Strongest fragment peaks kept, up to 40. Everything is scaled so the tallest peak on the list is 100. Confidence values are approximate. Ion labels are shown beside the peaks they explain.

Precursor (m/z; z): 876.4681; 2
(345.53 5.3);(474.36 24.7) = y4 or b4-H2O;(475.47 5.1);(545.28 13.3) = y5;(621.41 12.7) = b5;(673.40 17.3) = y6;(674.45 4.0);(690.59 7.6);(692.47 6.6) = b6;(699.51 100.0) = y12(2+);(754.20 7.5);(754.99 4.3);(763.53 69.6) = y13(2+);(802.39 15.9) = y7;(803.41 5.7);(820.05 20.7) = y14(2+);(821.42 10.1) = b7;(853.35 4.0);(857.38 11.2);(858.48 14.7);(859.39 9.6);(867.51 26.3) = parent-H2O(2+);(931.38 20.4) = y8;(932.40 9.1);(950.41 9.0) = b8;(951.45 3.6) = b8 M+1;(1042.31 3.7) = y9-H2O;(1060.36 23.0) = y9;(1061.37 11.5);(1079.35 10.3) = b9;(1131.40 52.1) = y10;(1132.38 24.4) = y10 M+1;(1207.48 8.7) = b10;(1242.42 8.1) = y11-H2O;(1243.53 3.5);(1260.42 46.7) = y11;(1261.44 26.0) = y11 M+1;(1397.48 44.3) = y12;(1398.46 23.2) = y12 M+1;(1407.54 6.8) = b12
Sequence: ILKHEAEEEKAEVAR
ID confidence: 99%
Also possible: none found
Mods: none | Formula: C75H126N22O26 | Theoretical neutral mass: 1750.9214 Da | Error: +0.2 ppm | Matched intensity: 86% | Backbone bonds with an ion: 11 of 14 | From protein: T-complex protein 1 subunit beta (BEMITA_LOCUS2601, A0A7S5HFZ9) | Protein's organism: Bemisia tabaci | Residues whose order the peaks leave open: A11-E12, V13-R15

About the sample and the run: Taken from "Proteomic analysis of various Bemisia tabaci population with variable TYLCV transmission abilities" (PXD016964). The sample comes from Bemisia tabaci. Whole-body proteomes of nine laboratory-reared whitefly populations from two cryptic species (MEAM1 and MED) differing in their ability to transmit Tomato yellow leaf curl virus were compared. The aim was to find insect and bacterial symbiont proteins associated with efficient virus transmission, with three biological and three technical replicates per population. Sample details: material: whole adult insects; medium: cotton seedlings. Peptides were generated by digestion with trypsin. Acquisition instrument: LTQ Orbitrap Velos. Expect fragment mass errors of up to 0.5 m/z.